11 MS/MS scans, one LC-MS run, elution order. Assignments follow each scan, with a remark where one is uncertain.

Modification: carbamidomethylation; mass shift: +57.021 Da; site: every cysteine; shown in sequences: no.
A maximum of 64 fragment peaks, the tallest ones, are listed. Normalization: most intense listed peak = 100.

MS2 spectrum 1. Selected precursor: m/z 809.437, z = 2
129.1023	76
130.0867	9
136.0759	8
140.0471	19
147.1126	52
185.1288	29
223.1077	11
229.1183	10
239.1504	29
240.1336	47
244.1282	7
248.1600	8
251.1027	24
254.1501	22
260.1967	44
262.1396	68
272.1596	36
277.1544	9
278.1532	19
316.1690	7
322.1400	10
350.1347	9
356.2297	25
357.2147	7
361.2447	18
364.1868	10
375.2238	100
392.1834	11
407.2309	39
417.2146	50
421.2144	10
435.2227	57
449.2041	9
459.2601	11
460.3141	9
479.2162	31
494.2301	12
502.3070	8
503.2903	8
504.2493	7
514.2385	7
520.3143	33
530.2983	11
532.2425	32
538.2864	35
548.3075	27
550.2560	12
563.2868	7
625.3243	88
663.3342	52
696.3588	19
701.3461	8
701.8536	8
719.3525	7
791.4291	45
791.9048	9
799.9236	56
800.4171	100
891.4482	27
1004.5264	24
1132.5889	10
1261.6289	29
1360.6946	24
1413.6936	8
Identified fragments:
y1 +K 147.1126
y2 +L 260.1967
y3 +D 375.2238
y6 +ENT 719.3525
y8 +TA 891.4482
y9 +L 1004.5264
y10 +Q 1132.5889
y11 +E 1261.6289
y12 +V 1360.6946
b3 +QKV 356.2297
y1-H2O 129.1023
y1-NH3 130.0867
y3-H2O 357.2147
y6-H2O 701.3461
b2-H2O 239.1504
b2-NH3 240.1336
prec-H2O^2+ 799.9236
prec-NH3^2+ 800.4171
Sequence: QKVEQLTAENTDLK as its M+1 isotope [0.90]
Modifications: none | Species: Nematostella vectensis

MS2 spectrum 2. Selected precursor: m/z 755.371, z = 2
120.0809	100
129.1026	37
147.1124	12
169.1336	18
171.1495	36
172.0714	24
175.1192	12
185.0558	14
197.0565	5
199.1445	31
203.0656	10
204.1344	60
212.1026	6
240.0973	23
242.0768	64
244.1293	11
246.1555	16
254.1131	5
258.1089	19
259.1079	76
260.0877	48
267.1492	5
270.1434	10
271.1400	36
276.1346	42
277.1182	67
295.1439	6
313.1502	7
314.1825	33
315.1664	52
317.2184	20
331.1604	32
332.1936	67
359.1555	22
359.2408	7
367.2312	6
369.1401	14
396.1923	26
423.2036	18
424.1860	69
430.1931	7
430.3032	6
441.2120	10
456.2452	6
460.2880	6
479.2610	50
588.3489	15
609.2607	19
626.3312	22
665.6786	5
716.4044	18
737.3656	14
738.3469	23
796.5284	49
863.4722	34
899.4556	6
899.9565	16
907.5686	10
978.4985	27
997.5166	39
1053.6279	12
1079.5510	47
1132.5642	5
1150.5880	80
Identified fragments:
y1 +R 175.1192
y2 +A 246.1555
y3 +L 359.2408
y4 +T 460.2880
y5 +Q 588.3489
y6 +Q 716.4044
y7 +F 863.4722
y8 +D 978.4985
y9 +T 1079.5510
y10 +A 1150.5880
b2 +DS 203.0656
b3 +G 260.0877
b4 +V 359.1555
b5 +A 430.1931
y10-H2O 1132.5642
b2-H2O 185.0558
b3-H2O 242.0768
a4 331.1604
int. SGV 244.1293
int. SGVA 315.1664
imm. F 120.0809
Sequence: DSGVATDFQQTLAR as its M+1 isotope [0.99]
Modifications: none

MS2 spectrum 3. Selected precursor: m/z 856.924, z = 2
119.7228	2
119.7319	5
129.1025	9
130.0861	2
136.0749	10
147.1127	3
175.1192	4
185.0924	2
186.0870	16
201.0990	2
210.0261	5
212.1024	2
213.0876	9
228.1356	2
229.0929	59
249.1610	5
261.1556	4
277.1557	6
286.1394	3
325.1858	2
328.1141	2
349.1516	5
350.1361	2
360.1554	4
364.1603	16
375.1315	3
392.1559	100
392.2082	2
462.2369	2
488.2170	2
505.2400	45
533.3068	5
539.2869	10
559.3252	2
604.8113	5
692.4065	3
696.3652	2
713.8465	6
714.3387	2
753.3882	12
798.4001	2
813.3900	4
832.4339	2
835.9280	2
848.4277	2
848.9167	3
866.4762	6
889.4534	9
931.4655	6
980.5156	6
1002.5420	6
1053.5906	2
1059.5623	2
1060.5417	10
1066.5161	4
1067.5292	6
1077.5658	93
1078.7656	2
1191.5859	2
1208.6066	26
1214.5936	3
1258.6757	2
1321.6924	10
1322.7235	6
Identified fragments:
y1 +K 147.1127
y5 533.3068
y6 +Y 696.3652
y7 +G 753.3882
y8 +I 866.4762
y9 +N 980.5156
y10 +P 1077.5658
y10^2+ 539.2869
y11 +M 1208.6066
y11^2+ 604.8113
y12 +L 1321.6924
b2 +(carb)-GQ 229.0929
b3 +Y 392.1559
b4 +L 505.2400
y1-H2O 129.1025
y1-NH3 130.0861
y10-H2O 1059.5623
y10-NH3 1060.5417
y11-NH3 1191.5859
y14-NH3^2+ 798.4001
b3-NH3 375.1315
b4-NH3 488.2170
a2 201.0990
a3 364.1603
int. PN 212.1024
int. NI 228.1356
int. YL-CO 249.1610
int. YL 277.1557
int. PNI 325.1858
imm. Y 136.0749
Sequence: (carb)-GQYLMPNIGYGSNKK [0.90]
Modifications: carbamylation on the N-terminus | Species: Nematostella vectensis

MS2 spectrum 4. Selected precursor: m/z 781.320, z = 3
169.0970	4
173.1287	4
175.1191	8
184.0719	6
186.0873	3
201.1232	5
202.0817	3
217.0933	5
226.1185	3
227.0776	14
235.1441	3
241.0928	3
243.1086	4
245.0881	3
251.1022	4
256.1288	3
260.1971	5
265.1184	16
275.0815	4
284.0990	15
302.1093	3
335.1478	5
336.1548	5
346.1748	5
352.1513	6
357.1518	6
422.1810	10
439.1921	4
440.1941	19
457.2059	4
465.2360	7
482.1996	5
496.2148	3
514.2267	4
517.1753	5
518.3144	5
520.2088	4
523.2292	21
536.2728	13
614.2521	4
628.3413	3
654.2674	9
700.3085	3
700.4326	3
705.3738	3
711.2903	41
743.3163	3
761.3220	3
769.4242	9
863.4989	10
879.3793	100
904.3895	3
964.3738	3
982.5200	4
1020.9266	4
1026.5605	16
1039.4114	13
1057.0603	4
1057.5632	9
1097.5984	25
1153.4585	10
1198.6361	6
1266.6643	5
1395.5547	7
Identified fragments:
y1 +R 175.1191
y2 +C 335.1478
y3 +S 422.1810
y4 +T 523.2292
y5 +M 654.2674
y6 +G 711.2903
y8 +PA 879.3793
y8^2+ 440.1941
y9 +C 1039.4114
y9^2+ 520.2088
y10 +N 1153.4585
y13 +GGQ 1395.5547
y19^2+ 1020.9266
b3 +(carb)-GGS 245.0881
b4 +G 302.1093
b8 614.2521
b9 +F 761.3220
b3-H2O 227.0776
b4-H2O 284.0990
b6-H2O 482.1996
b9-H2O 743.3163
a3 217.0933
int. PA 169.0970
int. GSG-H2O 184.0719
int. GQ 186.0873
int. GSG 202.0817
int. PAG 226.1185
int. QN 243.1086
int. GPT 256.1288
int. NC 275.0815
int. GGQN 357.1518
Sequence: (carb)-GGSGPTGGFWGGQNCPAGMTSCR [0.80]

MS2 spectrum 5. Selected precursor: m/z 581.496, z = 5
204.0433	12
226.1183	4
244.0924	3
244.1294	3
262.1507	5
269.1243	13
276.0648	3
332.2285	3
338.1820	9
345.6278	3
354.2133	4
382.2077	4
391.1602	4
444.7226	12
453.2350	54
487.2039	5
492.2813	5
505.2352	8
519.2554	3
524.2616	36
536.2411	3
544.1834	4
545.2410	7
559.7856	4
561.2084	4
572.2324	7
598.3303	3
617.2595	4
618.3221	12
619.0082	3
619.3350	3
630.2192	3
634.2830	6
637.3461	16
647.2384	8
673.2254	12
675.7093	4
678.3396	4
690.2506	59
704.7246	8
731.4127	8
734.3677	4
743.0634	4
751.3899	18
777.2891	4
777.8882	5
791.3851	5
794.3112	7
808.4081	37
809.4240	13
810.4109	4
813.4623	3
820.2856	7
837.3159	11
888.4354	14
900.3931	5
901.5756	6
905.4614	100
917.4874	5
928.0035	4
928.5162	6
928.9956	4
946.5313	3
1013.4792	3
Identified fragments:
y3 +GKK 332.2285
y8 901.5756
y14^2+ 813.4623
y16^2+ +ND 928.0035
y16^3+ 619.0082
y18^3+ +GI 675.7093
y19^3+ +S 704.7246
y20^3+ +D 743.0634
b5 545.2410
Sequence: LGVDCMDSGINDMKTQHVIETLIGKK as its M+1 isotope [0.60]

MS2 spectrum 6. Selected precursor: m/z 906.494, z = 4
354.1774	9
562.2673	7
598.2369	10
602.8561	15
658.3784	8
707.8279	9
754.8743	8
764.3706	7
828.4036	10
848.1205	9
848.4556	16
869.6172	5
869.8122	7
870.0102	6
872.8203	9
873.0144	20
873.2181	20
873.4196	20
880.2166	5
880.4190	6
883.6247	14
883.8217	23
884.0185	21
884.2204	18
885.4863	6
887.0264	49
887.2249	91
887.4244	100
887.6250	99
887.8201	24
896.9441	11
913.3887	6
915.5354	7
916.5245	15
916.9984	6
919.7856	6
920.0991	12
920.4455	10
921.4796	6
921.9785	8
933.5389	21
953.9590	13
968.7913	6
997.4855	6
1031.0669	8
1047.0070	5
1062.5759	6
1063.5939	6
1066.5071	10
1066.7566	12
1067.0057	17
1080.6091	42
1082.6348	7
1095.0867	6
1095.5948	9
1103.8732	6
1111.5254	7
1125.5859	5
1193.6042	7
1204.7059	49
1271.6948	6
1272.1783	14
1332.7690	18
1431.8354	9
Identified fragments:
y10 1204.7059
y10^2+ 602.8561
y11 +Q 1332.7690
y12 +V 1431.8354
y15^2+ +DVV 873.0144
y16^2+ +S 916.5245
y19^2+ +EDI 1095.0867
y22^2+ +PQQ 1271.6948
y22^3+ 848.1205
b8 933.5389
b9 +F 1080.6091
y11-NH3^2+ 658.3784
b8-H2O 915.5354
b9-NH3 1063.5939
int. PQQ 354.1774
y22^3+ isotope 848.4556
y19^2+ isotope 1095.5948
Sequence: KLIQTYSVFPQQEDISDVVVQPYNSILTLKR as its M+1 isotope [0.80]; alternatively KLIQTYSVFPQQ(deam)EDISDVVVQPYNSILTLKR [0.05]
The 1 Da shift has two readings: isotope or deamidation.
Species: Nematostella vectensis

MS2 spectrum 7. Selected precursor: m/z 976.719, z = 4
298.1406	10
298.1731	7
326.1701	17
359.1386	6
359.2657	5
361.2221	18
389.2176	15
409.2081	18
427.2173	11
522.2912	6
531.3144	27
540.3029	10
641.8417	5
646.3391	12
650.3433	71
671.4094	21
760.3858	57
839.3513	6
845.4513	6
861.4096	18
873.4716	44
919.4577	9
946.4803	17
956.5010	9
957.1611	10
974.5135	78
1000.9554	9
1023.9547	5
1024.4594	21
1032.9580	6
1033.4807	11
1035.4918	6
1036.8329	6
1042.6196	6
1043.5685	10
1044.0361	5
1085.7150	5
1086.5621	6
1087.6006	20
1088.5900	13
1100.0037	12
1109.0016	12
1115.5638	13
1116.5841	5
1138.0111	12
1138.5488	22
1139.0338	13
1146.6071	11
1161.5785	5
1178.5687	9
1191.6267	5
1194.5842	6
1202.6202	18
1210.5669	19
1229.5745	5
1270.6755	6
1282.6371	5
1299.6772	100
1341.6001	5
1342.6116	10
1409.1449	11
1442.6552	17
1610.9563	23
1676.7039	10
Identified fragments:
y3 +LVK 359.2657
y5 +GD 531.3144
y6 +D 646.3391
y7 +N 760.3858
y8 +L 873.4716
y9 +T 974.5135
y10 +I 1087.6006
y11 +D 1202.6202
y12 +P 1299.6772
y12^2+ 650.3433
b4 389.2176
b11 1161.5785
b25^2+ 1409.1449
y9-H2O 956.5010
y12-NH3 1282.6371
y12-NH3^2+ 641.8417
b15-H2O 1676.7039
b18-H2O^2+ 1024.4594
b22-H2O^2+ 1229.5745
b24-H2O^2+ 1342.6116
a4 361.2221
int. PDI 326.1701
int. PTC 359.1386
int. LSEP 427.2173
int. PLLSE 540.3029
Sequence: GIAFPTCISVN(deam)NCVCHFSPLLSEPDITLNDGDLVK [0.30]; alternatively GIAFPTCISVNN(deam)CVCHFSPLLSEPDITLNDGDLVK [0.15]; alternatively GIAFPTCISVNNCVCHFSPLLSEPDITLNDGDLVK as its M+1 isotope [0.15]

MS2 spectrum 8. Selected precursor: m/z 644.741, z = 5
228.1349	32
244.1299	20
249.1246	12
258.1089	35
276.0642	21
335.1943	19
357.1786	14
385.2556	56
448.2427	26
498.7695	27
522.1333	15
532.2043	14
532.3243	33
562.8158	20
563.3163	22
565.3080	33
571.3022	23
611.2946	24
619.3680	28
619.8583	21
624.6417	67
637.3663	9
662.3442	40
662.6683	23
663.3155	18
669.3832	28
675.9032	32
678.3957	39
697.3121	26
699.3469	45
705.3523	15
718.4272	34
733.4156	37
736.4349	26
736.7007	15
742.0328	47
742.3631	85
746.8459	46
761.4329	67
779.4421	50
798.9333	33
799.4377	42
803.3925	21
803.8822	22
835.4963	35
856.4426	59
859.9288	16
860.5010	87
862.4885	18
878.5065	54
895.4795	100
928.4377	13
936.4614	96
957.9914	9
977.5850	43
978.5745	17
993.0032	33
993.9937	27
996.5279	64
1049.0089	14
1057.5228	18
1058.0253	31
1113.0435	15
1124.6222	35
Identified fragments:
y5 637.3663
y6 +V 736.4349
y7 +V 835.4963
b10 996.5279
y6-H2O 718.4272
Sequence: DMAALNVLPADILTN(deam)ITEYVPEVVTFIEK [0.20]; alternatively DMAALN(deam)VLPADILTNITEYVPEVVTFIEK [0.10]; alternatively DMAALNVLPADILTNITEYVPEVVTFIEK as its M+1 isotope [0.10]
The 1 Da shift has two readings: isotope or deamidation.

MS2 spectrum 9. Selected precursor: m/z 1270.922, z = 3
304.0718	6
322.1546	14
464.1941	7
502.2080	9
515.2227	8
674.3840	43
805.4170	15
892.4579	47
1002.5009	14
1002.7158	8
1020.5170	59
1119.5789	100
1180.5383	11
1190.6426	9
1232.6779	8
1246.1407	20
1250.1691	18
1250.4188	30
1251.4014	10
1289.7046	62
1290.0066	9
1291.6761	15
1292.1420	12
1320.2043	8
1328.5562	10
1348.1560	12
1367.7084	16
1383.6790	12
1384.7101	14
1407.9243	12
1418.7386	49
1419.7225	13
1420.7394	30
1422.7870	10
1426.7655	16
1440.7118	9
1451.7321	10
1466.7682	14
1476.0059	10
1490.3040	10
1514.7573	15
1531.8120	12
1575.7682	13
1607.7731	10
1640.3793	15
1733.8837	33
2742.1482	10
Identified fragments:
y6 674.3840
y7 +M 805.4170
y8 +S 892.4579
y9 +Q 1020.5170
y10 +V 1119.5789
y11 +I 1232.6779
y12 +G 1289.7046
y13 +E 1418.7386
y14 +L 1531.8120
y16 +SD 1733.8837
y9-H2O 1002.5009
Sequence: ESSKPEGGEAMETDQANQSVSDLEGIVQSMGSEILR as its M+2 isotope [0.75]; alternatively ESSKPEGGEAMETDQAN(deam)QSVSDLEGIVQSMGSEILR as its M+1 isotope [0.05]
The 1 Da shift has two readings: isotope or deamidation.
Species: Nematostella vectensis

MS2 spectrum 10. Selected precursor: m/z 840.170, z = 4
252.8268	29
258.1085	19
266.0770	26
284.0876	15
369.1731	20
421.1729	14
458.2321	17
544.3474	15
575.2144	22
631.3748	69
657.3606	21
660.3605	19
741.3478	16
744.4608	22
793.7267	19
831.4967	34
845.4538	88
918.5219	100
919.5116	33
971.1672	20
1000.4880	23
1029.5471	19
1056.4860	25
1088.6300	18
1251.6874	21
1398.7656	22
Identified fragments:
y5 544.3474
y6 +S 631.3748
y7 +L 744.4608
y8 +S 831.4967
y9 +S 918.5219
y11 +AV 1088.6300
y12 +Y 1251.6874
y13 +F 1398.7656
b5 575.2144
b10-H2O 1056.4860
int. EQ 258.1085
Sequence: DAEQMLADSIQEGAPTSTIFYAVSSLSNLGLK as its M+1 isotope [0.90]
Modifications: none | Species: Nematostella vectensis

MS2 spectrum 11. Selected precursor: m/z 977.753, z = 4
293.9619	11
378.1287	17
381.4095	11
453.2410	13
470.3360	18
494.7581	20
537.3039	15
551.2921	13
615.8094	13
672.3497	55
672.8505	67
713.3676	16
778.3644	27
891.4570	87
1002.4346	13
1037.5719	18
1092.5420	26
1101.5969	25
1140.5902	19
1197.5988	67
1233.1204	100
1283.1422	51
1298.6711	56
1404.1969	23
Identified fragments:
y4 470.3360
y19^2+ 1197.5988
y20^2+ +A 1233.1204
b7 778.3644
b8 +L 891.4570
b9^2+ +P 494.7581
b10 +I 1101.5969
b10^2+ 551.2921
b12^2+ +NQ 672.3497
b13-NH3^2+ 713.3676
b12^2+ isotope 672.8505
Sequence: IPVEHSDLPINQVADDICELFEEFLRLDEPLLK as its M+1 isotope [0.85]
Modifications: only the fixed ones | Species: Nematostella vectensis

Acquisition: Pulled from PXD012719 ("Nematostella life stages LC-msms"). The sample originates from Nematostella vectensis. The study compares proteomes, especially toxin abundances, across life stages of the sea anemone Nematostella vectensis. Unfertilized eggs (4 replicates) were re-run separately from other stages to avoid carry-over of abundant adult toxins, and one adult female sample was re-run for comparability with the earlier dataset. The digesting enzyme was trypsin. Data were collected with HCD fragmentation on Q Exactive.